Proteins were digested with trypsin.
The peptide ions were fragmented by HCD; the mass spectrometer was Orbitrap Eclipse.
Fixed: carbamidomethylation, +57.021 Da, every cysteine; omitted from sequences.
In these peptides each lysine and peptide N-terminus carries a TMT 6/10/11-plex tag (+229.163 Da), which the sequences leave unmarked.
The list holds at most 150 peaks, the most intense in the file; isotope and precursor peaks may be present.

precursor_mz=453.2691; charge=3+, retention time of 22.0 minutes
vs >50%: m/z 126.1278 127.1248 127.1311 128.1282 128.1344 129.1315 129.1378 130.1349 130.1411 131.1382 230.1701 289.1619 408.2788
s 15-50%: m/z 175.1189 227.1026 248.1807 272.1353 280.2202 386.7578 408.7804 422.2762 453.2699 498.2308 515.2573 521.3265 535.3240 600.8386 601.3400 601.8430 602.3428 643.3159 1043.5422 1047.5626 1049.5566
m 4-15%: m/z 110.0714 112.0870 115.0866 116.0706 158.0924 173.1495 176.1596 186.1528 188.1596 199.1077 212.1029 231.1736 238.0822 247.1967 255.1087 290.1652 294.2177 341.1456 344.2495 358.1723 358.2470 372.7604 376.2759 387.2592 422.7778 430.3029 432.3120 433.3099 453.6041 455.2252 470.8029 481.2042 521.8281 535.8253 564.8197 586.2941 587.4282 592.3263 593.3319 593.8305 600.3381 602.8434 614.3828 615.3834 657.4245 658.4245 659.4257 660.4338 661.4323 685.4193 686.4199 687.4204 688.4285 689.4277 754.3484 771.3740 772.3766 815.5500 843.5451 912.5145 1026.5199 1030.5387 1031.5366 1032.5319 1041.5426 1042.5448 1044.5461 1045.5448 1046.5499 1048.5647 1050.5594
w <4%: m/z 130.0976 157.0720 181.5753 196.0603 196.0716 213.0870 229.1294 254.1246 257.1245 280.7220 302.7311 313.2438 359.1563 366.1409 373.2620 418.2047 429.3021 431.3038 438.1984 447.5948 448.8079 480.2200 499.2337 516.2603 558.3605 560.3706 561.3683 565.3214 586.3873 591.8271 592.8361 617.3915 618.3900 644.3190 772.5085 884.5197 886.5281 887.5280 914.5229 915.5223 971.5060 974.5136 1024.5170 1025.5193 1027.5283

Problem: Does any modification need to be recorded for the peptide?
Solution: Nope.

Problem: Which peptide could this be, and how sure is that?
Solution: KQGAPENR (99%)

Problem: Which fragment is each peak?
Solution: 112.0870 = R-NH3 immonium, 126.1278 = tag reporter, 127.1248 = tag reporter, 127.1311 = tag reporter, 128.1282 = tag reporter, 128.1344 = tag reporter, 129.1315 = tag reporter, 129.1378 = tag reporter, 130.1349 = tag reporter, 130.1411 = tag reporter, 131.1382 = tag reporter, 158.0924 = y1-NH3, 175.1189 = y1, 230.1701 = intact tag, 231.1736 = intact tag M+1, 257.1245 = int. QGA, 272.1353 = y2-NH3, 289.1619 = y2, 290.1652 = y2 M+1, 294.2177 = b1++, 341.1456 = int. PEN, 358.2470 = b2++, 386.7578 = b3++, 387.2592 = b3++ M+1, 418.2047 = y3, 422.2762 = b4++, 422.7778 = b4++ M+1, 447.5948 = p-NH3+++, 453.2699 = p+++, 453.6041 = p+++ M+1, 470.8029 = b5++, 498.2308 = y4-NH3, 499.2337 = y4-NH3 M+1, 515.2573 = y4, 516.2603 = y4 M+1, 535.3240 = b6++, 535.8253 = b6++ M+1, 586.2941 = y5, 587.4282 = b1, 643.3159 = y6, 644.3190 = y6 M+1, 754.3484 = y7-NH3, 771.3740 = y7, 772.3766 = y7 M+1, 772.5085 = b3, 815.5500 = a4, 843.5451 = b4